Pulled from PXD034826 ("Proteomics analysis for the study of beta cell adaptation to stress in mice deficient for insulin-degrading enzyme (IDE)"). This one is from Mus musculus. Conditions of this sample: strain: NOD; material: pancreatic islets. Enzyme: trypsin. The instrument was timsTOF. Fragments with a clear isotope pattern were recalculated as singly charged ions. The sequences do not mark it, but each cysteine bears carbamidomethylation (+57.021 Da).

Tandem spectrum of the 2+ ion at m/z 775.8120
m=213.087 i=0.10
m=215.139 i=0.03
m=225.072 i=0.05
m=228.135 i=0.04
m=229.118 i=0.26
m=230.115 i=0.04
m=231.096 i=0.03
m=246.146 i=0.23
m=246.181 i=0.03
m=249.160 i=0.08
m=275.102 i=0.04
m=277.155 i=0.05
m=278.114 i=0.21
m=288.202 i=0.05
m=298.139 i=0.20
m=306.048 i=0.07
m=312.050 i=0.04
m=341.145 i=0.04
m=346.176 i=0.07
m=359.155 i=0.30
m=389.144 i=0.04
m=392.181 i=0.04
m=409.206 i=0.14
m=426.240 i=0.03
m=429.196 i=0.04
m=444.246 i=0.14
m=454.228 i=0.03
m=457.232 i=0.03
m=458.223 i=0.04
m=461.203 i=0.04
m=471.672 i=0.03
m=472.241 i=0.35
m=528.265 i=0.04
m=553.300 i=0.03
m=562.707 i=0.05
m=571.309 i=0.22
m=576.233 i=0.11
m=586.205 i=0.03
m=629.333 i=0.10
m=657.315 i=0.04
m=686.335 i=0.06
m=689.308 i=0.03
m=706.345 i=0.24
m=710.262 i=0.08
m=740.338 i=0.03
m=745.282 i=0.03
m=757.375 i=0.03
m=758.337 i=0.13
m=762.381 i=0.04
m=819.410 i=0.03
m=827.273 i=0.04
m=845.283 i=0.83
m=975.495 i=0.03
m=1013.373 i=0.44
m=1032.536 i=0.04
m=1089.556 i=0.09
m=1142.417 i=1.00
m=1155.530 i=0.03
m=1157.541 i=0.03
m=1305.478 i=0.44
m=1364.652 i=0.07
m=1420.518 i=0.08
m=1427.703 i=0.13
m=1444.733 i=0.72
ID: GSHCSGSGDPAEYNL (secure)
Chemical formula: C62H91N19O26S; Mass error: -0.6 ppm; Share of listed intensity explained: 55%; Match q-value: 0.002; Neutral mass: 1549.609 Da; Peptide ends: one end was not made by the enzyme; Order not shown by the fragments: G1-G6, S7-D9
Fragment matches: DP internal (213.087) | y2-H2O (228.135) | y2-NH3 (229.118) | y2 (246.146) | YN internal (278.114) | PAE internal (298.139) | GDPA internal (341.145) | y3-NH3 (392.181) | y3 (409.206) | PAEY internal (461.203) | b10^2+ (471.672) | b12-H2O^2+ (562.707) | b6 (586.205) | y6-NH3 (689.308) | y6 (706.345) | b14^2+ (710.262) | b9-H2O (827.273) | b9 (845.283) | b11 (1013.373) | b12 (1142.417) | b13 (1305.478)